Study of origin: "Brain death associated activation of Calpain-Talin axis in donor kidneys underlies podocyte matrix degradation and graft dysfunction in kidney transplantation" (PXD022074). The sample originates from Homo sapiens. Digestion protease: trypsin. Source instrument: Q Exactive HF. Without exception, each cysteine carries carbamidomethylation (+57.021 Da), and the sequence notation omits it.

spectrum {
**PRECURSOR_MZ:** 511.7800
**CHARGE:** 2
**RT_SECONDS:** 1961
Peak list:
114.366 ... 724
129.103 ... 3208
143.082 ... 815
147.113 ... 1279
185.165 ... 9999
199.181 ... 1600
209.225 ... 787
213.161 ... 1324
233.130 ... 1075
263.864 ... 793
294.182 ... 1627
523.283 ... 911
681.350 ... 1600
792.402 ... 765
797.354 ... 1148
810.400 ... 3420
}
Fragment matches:
147.11 y1 +K
294.18 y2 +F
523.28 y4 +TQ
681.35 y6 +AS
810.40 y7 +E
213.16 b2 +LV
129.10 y1-H2O
792.40 y7-H2O
185.17 a2
Sequence: LVEASTQFK
Confidence in the match: secure, 99%
Theoretical neutral mass: 1021.5444 Da
Error: +1.0 ppm
Share of listed intensity explained: 78%
Cleavages seen: 5 of 8
Source protein: Solute carrier family 12 member 1 (SLC12A1, Q13621)
Organism: Homo sapiens
Order not shown by the fragments: L1-V2, A4-S5, T6-Q7